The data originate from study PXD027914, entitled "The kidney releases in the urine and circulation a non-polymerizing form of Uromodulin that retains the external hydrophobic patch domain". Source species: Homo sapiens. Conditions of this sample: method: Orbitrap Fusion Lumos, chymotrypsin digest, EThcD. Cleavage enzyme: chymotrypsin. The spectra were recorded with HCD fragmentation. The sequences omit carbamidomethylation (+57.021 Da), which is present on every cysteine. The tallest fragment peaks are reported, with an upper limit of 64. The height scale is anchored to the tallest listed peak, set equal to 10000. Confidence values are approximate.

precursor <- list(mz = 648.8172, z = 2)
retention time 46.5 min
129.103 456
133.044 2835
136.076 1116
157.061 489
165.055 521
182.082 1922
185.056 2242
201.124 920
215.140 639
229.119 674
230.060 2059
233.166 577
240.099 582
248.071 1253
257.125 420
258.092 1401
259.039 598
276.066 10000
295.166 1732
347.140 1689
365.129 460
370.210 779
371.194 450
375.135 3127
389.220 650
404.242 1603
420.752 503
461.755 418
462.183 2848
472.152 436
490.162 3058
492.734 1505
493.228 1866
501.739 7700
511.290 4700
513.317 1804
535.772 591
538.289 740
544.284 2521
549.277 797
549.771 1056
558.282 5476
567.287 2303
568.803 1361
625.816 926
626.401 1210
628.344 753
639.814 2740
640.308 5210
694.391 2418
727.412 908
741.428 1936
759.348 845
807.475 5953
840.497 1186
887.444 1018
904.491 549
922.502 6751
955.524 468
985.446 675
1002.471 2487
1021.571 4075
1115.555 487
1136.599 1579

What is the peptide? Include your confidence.
CDVDIRKDLY - 99%

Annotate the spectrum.
b2+	276.066
b8++	501.739
y7+	922.502
y6+	807.475
b9++	558.282
parent-NH3++	640.308
y8++	511.290
y8+	1021.571
b3+	375.135
b4+	490.162
a1+	133.044
parent-H2O++	639.814
b8+	1002.471
y5+	694.391
y1+	182.082
b8-NH3++	493.228
internal DIRK	513.317
y2+	295.166
a3+	347.140
y6++	404.242
y9+	1136.599
b8-H2O++	492.734
y9++	568.803
a2+	248.071
immonium Y	136.076
b9-NH3++	549.771
b7+	887.444
internal DI-CO	201.124
b6+	759.348
b9-H2O++	549.277
y4+	538.289
b8-NH3+	985.446
internal DI	229.119
y7-H2O+	904.491
b9+	1115.555
b4-H2O+	472.152
y7++	461.755

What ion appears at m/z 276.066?
The peak at m/z 276.066 is assigned to b2+, which represents the first 2 residues (CD), charge 1+.

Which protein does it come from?
Actin, cytoplasmic 2 (ACTG1, P63261), residues 285 to 294 (other genes whose proteins hold it: 2).

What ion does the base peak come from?
mz=276.066; ion=b2+; description=the first 2 residues (CD), charge 1+